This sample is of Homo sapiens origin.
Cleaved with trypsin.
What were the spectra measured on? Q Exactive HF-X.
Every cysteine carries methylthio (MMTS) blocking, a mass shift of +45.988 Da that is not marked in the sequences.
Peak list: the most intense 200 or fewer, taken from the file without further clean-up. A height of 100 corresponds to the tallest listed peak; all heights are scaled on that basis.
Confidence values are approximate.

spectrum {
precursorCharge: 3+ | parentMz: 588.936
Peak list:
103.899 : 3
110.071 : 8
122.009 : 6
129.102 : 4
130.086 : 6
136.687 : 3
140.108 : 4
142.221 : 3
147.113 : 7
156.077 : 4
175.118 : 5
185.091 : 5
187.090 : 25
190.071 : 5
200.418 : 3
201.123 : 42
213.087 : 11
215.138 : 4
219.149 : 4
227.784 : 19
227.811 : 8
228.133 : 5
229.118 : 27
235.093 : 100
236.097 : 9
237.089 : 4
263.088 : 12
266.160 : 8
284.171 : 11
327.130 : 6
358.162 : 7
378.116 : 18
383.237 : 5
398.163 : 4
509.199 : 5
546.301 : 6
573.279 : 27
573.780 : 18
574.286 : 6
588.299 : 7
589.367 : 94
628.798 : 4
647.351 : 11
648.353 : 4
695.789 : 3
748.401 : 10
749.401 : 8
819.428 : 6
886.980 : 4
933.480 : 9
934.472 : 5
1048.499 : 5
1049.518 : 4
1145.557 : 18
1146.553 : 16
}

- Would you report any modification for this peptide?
  The answer is no.

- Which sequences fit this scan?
  CIDLEPDNATTYVHK - near certain

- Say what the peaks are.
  {"235.093": "a2", "201.123": "int. ID-CO", "229.118": "int. ID", "573.279": "y10^2", "1145.557": "y10", "573.780": "y10^2 iso1", "378.116": "b3", "1146.553": "y10 iso1", "263.088": "b2", "647.351": "y5", "284.171": "y2", "213.087": "int. PD", "748.401": "y6", "933.480": "y8", "236.097": "a2 iso1", "749.401": "y6 iso1", "266.160": "y2-H2O", "110.071": "Imm-H", "147.113": "y1", "358.162": "int. DLE", "327.130": "int. PDN", "546.301": "y4", "122.009": "a1", "819.428": "y7", "574.286": "y10^2 iso2", "130.086": "y1-NH3", "1048.499": "y9", "185.091": "int. PD-CO", "383.237": "y3", "628.798": "y11-H2O^2", "648.353": "y5 iso1", "129.102": "y1-H2O"}